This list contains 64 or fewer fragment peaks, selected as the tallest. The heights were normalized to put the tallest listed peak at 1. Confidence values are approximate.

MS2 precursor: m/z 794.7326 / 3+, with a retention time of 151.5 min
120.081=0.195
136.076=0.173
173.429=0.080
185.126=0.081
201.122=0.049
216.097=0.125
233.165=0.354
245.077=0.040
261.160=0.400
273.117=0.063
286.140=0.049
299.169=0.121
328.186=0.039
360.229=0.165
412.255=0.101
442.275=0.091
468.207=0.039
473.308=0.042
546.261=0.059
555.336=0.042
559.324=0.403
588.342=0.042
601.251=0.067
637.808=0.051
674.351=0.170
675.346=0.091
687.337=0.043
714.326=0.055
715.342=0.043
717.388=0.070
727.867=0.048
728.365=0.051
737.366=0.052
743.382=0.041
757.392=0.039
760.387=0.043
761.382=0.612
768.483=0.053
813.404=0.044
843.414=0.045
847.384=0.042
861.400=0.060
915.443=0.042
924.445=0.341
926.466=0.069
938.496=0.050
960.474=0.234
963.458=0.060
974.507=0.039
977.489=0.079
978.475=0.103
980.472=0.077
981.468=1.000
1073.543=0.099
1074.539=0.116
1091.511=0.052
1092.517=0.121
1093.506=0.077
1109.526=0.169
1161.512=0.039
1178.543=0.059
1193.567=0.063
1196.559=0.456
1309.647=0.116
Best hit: FLVLDEADGLLSQGYSDFINR(+10) [0.99]
Molecular formula: C101[13C]6H162N22[15N]4O35
Precursor error: -0.8 ppm
Observed mass: 2381.176 Da
Residues the ladder does not order: F1-L2, A7-G9
Peaks accounted for: {"185.13": "y_1", "299.17": "y_2", "412.26": "y_3", "559.32": "y_4", "674.35": "y_5", "761.38": "y_6", "924.45": "y_7", "981.47": "y_8", "1109.53": "y_9", "1196.56": "y_10", "1309.65": "y_11", "261.16": "b_2", "360.23": "b_3", "473.31": "b_4", "588.34": "b_5", "717.39": "b_6", "960.47": "b_9", "1073.54": "b_10", "963.46": "y_8-H2O", "1091.51": "y_9-H2O", "546.26": "y_9-H2O++", "1178.54": "y_10-H2O", "233.17": "a_2", "201.12": "internal LS", "216.10": "internal SQ", "245.08": "internal DE", "273.12": "internal SQG", "286.14": "internal DGL", "328.19": "internal VLD", "120.08": "imm F", "136.08": "imm Y", "1074.54": "b_10 isotope"}

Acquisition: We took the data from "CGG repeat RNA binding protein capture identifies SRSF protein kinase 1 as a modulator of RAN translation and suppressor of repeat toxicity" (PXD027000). Sample species: Homo sapiens. The sample was digested using trypsin. Fragmentation: HCD; instrument: Orbitrap Fusion.